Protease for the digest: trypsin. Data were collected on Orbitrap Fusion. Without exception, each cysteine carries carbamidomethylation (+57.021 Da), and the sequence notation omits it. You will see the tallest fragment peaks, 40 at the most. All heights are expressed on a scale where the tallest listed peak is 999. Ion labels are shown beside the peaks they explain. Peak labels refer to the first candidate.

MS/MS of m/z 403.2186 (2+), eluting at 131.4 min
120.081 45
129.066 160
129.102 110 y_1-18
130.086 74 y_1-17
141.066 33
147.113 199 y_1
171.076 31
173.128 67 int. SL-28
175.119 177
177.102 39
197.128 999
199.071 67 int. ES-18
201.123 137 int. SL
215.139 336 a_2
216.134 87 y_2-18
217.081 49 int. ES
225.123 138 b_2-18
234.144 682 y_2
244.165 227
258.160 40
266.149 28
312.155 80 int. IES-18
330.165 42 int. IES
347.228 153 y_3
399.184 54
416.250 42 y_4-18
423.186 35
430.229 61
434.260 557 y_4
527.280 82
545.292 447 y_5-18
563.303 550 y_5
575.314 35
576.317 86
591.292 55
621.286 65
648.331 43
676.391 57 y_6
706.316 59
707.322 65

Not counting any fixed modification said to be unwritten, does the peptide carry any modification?
The answer is no.

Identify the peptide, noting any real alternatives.
EIESLSK - firm, 99%

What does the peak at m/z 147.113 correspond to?
At m/z 147.113 the ion is y_1, which denotes the last residue (K), charge 1+.